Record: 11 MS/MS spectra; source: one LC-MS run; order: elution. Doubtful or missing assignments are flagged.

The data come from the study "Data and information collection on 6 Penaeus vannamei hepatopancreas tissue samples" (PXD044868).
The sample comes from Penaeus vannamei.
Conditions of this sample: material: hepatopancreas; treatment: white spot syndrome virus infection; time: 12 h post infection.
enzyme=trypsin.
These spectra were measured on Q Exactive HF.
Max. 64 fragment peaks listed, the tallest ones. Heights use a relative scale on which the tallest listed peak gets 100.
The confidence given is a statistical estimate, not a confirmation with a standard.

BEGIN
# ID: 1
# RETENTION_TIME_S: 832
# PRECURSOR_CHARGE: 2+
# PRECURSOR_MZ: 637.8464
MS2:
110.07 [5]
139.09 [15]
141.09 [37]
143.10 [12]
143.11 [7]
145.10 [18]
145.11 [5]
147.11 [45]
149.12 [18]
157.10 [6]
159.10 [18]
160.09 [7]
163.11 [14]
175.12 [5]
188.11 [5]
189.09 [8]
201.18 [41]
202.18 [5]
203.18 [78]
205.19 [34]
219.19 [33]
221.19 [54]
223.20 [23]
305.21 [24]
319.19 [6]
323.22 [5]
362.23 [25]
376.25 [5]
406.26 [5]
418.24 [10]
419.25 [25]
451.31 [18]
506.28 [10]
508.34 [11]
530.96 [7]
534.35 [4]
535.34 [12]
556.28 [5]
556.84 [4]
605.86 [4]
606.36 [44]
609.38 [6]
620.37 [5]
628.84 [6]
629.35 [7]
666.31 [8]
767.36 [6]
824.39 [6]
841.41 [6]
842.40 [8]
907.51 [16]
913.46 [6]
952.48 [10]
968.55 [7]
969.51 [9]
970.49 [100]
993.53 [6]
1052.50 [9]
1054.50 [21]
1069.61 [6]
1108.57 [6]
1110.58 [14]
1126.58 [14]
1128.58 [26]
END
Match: (itraq8)-GGSC(cam)TGK(itraq8)
Confidence: probable, 85%
Also possible: nothing close
Peak identities: 451.31 [y1], 508.34 [y2], 609.38 [y3], 913.46 [y6], 362.23 [b1], 419.25 [b2], 506.28 [b3], 666.31 [b4], 767.36 [b5], 824.39 [b6], 628.84 [p-H2O^2], 305.21 [whole tag], 629.35 [p-H2O^2 isotope]

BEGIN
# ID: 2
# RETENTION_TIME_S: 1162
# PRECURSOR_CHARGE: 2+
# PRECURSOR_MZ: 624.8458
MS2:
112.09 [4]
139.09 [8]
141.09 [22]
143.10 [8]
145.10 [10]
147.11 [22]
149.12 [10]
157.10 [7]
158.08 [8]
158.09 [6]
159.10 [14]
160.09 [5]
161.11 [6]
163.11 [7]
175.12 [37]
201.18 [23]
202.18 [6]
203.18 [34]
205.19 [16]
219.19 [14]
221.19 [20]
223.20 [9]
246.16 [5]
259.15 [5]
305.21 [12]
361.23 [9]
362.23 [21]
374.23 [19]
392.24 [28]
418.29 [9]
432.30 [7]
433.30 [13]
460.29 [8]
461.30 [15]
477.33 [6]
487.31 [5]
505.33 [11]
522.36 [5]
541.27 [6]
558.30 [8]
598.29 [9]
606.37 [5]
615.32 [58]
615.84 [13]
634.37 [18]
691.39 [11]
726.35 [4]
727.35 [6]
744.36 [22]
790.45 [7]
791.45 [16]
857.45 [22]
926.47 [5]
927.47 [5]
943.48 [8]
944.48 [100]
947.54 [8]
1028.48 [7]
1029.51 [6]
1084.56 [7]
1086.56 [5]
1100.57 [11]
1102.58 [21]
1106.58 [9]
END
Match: (itraq8)-SIEGPSQAR
Confidence: confident, 99%
Also possible: nothing close
Peak identities: 175.12 [y1], 246.16 [y2], 558.30 [y5], 615.32 [y6], 744.36 [y7], 857.45 [y8], 392.24 [b1], 505.33 [b2], 634.37 [b3], 691.39 [b4], 158.09 [y1-NH3], 541.27 [y5-NH3], 598.29 [y6-NH3], 726.35 [y7-H2O], 727.35 [y7-NH3], 487.31 [b2-H2O], 477.33 [a2], 606.37 [a3], 615.84 [p-H2O^2], 112.09 [Imm-R-NH3]

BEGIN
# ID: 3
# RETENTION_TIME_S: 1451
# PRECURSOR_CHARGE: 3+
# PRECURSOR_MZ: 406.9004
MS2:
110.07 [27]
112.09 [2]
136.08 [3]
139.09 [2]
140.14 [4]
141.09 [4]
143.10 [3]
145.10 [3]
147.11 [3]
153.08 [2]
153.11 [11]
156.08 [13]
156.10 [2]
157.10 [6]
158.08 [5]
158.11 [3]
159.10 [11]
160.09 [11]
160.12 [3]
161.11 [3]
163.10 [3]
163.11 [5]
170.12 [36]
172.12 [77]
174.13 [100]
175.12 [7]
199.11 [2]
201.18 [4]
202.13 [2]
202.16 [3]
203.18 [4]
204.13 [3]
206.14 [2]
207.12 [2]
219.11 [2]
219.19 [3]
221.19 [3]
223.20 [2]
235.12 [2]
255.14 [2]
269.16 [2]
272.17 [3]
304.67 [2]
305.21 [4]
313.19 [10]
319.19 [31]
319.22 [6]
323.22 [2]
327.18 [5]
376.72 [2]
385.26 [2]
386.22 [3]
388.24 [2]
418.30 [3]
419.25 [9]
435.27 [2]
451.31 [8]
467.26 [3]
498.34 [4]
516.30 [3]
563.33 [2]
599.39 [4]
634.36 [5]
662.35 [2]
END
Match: (itraq8)-NPHVPTIH
Confidence: possible, 60%
Also possible: nothing close
Peak identities: 156.08 [y1], 269.16 [y2], 467.26 [y4], 419.25 [b1], 516.30 [b2], 327.18 [b3^2], 376.72 [b4^2], 110.07 [Imm-H], 305.21 [whole tag]

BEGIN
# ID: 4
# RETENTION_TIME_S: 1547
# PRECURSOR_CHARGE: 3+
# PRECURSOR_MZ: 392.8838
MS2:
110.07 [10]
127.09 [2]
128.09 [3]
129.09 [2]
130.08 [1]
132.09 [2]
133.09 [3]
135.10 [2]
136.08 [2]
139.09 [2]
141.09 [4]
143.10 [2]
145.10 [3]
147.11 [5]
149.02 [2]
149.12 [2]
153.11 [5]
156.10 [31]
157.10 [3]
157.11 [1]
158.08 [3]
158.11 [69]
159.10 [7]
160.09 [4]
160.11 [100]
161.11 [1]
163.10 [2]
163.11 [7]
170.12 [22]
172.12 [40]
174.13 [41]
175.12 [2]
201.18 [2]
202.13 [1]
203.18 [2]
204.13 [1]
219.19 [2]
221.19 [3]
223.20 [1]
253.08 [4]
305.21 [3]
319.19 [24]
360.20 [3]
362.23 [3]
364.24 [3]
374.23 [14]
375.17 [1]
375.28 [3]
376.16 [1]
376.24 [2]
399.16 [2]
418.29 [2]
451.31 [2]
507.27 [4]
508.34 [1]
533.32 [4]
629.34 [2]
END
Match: (itraq8)-LDHFANR
Confidence: possible, 50%
Also possible: nothing close
Peak identities: 175.12 [y1], 360.20 [y3], 507.27 [y4], 418.29 [b1], 533.32 [b2], 157.11 [y1-H2O], 110.07 [Imm-H], 305.21 [whole tag]

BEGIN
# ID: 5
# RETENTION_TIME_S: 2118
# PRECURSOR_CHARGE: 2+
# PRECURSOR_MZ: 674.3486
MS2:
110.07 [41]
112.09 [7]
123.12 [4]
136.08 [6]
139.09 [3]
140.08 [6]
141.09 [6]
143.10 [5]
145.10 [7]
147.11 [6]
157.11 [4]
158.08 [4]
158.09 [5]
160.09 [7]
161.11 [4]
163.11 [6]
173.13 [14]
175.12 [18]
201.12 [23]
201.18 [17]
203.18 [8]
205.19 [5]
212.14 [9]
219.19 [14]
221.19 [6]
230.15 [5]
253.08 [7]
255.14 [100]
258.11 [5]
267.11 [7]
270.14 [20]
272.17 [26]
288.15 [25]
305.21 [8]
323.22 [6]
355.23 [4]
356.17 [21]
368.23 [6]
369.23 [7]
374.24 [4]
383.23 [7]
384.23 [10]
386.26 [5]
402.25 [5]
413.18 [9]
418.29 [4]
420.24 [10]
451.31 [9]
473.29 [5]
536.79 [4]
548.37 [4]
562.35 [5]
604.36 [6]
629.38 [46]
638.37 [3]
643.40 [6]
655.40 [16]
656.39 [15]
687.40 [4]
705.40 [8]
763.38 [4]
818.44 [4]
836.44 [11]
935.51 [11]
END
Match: (itraq8)-DLATMVHEQ
Confidence: likely, 70%
Also possible: nothing close
Peak identities: 413.18 [y3], 420.24 [b1], 604.36 [b3], 705.40 [b4], 836.44 [b5], 935.51 [b6], 536.79 [b7^2], 258.11 [y2-H2O], 687.40 [b4-H2O], 818.44 [b5-H2O], 110.07 [Imm-H]

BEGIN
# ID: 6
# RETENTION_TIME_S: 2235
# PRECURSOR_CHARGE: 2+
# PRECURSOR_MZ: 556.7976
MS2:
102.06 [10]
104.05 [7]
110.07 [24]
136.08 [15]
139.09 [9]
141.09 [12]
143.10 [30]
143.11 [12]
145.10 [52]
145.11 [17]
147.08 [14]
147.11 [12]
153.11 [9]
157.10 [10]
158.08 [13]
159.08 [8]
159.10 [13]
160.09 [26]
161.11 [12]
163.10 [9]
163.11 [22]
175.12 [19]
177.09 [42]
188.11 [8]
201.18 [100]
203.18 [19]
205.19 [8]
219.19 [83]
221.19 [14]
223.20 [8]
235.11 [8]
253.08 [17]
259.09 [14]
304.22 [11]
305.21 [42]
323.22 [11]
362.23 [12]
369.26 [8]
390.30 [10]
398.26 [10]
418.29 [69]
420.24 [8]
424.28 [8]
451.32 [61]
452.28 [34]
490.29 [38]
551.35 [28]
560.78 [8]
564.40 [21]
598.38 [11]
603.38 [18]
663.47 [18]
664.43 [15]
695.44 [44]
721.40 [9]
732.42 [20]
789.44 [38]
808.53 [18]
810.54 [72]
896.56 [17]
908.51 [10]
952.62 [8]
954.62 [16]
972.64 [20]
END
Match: (itraq8)-GQLEGFSA
Confidence: likely, 75%
Also possible: nothing close
Peak identities: 177.09 [y2], 362.23 [b1], 490.29 [b2], 603.38 [b3], 732.42 [b4], 789.44 [b5], 159.08 [y2-H2O], 102.06 [Imm-E]

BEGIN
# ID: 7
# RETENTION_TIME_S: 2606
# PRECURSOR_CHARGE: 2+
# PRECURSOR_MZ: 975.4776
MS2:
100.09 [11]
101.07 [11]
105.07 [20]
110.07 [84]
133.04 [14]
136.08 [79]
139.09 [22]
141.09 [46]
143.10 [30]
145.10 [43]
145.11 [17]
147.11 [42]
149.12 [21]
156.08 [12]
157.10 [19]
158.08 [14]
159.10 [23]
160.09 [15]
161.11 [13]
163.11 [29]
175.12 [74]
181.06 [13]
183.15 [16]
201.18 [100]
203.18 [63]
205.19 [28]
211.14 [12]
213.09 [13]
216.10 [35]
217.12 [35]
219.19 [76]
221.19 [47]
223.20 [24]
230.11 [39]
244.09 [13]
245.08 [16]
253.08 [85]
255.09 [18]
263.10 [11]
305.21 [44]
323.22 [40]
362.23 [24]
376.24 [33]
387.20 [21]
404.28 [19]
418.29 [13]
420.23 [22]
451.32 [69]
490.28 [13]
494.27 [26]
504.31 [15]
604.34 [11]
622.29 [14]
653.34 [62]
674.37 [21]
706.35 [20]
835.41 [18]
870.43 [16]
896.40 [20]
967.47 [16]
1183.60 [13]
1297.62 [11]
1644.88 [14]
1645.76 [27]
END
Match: (itraq8)-GYSEEIAQDYPFAR
Confidence: likely, 80%
Also possible: nothing close
Peak identities: 175.12 [y1], 490.28 [y4], 653.34 [y5], 967.47 [y8], 362.23 [b1], 870.43 [b5], 1297.62 [b9], 101.07 [Imm-Q], 136.08 [Imm-Y]

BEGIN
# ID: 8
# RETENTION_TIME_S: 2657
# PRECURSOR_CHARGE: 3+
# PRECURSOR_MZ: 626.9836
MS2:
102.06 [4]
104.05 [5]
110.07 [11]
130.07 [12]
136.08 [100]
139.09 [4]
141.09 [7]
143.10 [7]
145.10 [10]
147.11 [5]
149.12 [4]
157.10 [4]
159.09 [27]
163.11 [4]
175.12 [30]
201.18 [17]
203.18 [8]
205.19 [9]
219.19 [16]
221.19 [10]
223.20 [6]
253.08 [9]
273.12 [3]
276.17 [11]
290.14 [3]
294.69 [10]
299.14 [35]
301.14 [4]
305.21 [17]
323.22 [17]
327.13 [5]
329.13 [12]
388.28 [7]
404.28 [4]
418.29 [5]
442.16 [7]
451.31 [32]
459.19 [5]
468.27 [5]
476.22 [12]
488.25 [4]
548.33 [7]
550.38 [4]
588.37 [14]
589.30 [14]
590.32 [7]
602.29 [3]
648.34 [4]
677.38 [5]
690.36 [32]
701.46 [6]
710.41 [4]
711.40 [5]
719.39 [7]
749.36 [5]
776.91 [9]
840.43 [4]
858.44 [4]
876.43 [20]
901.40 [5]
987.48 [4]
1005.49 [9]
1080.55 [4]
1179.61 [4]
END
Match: YYDK(itraq8)EWTLWDR
Confidence: confident, 99%
Also possible: nothing close
Peak identities: 175.12 [y1], 290.14 [y2], 589.30 [y4], 690.36 [y5], 876.43 [y6], 1005.49 [y7], 719.39 [y8^2], 776.91 [y9^2], 858.44 [y10^2], 327.13 [b2], 442.16 [b3], 273.12 [y2-NH3], 459.19 [y3-NH3], 299.14 [a2], 677.38 [int DK(itraq8)E], 711.40 [int YDK(itraq8)], 102.06 [Imm-E], 136.08 [Imm-Y], 159.09 [Imm-W], 305.21 [whole tag]

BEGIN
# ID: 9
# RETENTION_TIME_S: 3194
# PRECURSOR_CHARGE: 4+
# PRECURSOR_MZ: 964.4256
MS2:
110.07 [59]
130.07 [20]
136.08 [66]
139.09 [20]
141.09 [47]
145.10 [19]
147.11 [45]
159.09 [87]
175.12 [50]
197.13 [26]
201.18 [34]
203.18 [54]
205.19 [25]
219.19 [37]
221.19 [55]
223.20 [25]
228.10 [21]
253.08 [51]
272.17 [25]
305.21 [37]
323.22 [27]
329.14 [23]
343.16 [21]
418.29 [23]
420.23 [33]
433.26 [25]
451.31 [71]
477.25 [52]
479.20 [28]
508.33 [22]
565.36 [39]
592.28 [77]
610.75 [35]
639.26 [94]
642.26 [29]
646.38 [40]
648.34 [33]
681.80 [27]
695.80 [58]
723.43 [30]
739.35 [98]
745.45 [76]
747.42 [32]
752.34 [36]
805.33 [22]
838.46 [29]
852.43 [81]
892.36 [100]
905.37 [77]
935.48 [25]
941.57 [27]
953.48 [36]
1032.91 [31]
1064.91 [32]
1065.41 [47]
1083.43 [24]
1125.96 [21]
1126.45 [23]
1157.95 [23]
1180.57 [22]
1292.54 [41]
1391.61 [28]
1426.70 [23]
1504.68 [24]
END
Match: (itraq8)-GDDFLTSGTLDLWGM(ox)NGRGDVC(cam)TGN(deam)SYYGC(cam)SR at M+2
Confidence: likely, 75%
Also possible: (itraq8)-GDDFLTSGTLDLWGM(ox)N(deam)GRGDVC(cam)TGNSYYGC(cam)SR at M+2 [unlikely, 15%]
Peak identities (first sequence): 175.12 [y1], 479.20 [y4], 642.26 [y5], 805.33 [y6], 892.36 [y7], 905.37 [y16^2], 592.28 [b3], 739.35 [b4], 852.43 [b5], 953.48 [b6], 1426.70 [b11], 935.48 [b6-H2O], 1180.57 [b9-H2O], 136.08 [Imm-Y], 159.09 [Imm-W]

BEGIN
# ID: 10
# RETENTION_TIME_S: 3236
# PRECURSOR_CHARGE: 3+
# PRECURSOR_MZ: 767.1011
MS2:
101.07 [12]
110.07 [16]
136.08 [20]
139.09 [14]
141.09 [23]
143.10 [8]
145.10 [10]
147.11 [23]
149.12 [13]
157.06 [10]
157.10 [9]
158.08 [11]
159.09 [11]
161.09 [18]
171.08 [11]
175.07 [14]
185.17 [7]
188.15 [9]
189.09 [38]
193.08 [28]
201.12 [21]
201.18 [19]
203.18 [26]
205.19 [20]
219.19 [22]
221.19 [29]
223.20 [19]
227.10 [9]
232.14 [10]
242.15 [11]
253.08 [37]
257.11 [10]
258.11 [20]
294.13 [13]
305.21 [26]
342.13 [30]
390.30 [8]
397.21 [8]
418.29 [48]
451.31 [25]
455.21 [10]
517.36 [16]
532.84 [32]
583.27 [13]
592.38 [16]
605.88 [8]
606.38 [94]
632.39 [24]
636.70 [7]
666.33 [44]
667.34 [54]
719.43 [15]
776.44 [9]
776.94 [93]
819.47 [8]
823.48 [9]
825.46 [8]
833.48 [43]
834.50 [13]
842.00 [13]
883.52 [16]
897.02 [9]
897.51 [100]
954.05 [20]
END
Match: (itraq8)-LVDK(itraq8)FPEDLQLVTSS
Confidence: confident, 99%
Also possible: nothing close
Peak identities: 193.08 [y2], 294.13 [y3], 418.29 [b1], 517.36 [b2], 632.39 [b3], 532.84 [b4^2], 606.38 [b5^2], 719.43 [b7^2], 776.94 [b8^2], 833.48 [b9^2], 897.51 [b10^2], 954.05 [b11^2], 175.07 [y2-H2O], 390.30 [a1], 342.13 [int PED], 455.21 [int PEDL], 583.27 [int PEDLQ], 101.07 [Imm-Q]

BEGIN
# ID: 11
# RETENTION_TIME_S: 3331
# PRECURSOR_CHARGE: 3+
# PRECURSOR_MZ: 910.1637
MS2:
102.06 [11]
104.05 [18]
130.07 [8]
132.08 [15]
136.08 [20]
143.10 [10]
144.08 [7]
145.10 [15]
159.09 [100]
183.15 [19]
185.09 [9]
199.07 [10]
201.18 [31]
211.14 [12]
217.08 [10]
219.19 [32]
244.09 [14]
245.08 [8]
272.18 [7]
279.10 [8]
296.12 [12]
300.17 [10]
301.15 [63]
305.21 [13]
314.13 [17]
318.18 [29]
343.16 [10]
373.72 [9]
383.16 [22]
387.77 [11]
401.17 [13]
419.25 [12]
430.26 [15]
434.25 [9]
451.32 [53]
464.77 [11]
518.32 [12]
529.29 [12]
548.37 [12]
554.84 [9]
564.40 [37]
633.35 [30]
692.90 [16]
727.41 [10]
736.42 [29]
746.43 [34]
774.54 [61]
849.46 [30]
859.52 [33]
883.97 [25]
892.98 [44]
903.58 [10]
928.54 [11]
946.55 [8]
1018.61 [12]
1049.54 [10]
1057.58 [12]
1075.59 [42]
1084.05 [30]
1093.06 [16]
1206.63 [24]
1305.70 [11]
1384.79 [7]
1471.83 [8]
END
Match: (itraq8)-EK(itraq8)LEFESPESPSESLLWL
Confidence: probable, 90%
Also possible: nothing close
Peak identities: 318.18 [y2], 434.25 [b1], 554.84 [b4^2], 1384.79 [b6], 692.90 [b6^2], 1471.83 [b7], 736.42 [b7^2], 849.46 [b9^2], 892.98 [b10^2], 1049.54 [b13^2], 1093.06 [b14^2], 300.17 [y2-H2O], 727.41 [b7-H2O^2], 883.97 [b10-H2O^2], 1084.05 [b14-H2O^2], 296.12 [int ESP-H2O], 314.13 [int ESP], 401.17 [int SPES], 102.06 [Imm-E], 159.09 [Imm-W], 305.21 [whole tag]